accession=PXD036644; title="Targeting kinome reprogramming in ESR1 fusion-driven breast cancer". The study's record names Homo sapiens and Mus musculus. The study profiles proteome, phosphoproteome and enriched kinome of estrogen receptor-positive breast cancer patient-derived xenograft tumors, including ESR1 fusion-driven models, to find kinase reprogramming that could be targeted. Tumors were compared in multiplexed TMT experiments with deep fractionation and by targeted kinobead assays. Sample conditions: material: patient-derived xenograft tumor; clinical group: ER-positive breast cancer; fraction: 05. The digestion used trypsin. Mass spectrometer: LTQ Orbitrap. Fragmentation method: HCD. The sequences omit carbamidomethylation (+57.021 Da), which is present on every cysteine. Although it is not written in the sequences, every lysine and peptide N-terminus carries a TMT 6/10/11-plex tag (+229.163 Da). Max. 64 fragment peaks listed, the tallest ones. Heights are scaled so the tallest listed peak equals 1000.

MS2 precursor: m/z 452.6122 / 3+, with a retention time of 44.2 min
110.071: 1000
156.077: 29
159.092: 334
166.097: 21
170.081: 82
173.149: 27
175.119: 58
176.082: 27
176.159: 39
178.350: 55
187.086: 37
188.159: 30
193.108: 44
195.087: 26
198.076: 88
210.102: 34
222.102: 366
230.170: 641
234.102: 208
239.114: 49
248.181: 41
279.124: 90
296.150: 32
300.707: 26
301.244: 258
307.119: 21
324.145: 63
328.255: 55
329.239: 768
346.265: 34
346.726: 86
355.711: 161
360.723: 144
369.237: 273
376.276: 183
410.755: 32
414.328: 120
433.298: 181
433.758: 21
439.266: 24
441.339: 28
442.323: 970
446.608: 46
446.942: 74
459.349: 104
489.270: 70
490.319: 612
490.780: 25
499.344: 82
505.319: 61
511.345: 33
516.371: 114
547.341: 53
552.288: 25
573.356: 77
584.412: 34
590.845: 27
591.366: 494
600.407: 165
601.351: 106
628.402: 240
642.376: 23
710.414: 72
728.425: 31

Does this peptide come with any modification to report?
No reportable modification.

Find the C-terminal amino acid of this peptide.
Lysine (K).

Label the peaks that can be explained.
376.276 [y_1 +K]; 433.298 [y_2 +G]; 490.319 [y_3 +G]; 591.366 [y_4 +T]; 728.425 [y_5 +H]; 329.239 [b_1 +V]; 442.323 [b_2 +L]; 628.402 [b_3 +W]; 433.758 [b_5++ +HT]; 490.780 [b_7++ +GG]; 573.356 [y_4-H2O]; 710.414 [y_5-H2O]; 355.711 [y_5-H2O++]; 301.244 [a_1]; 414.328 [a_2]; 600.407 [a_3]; 446.608 [p-H2O+++]; 239.114 [int(HT)]; 296.150 [int(WH-CO)]; 324.145 [int(WH)]; 110.071 [immonium H]; 159.092 [immonium W]; 230.170 [cleaved tag]; 446.942 [p-H2O+++ isotope]

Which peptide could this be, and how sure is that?
* VLWHTGGK | firm

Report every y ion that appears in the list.
y1, y2, y3, y4 and y5.

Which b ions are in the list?
b1, b2, b3, b5 and b7.

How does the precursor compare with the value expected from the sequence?
A theoretical m/z of 452.6115 puts the error at +1.5 ppm.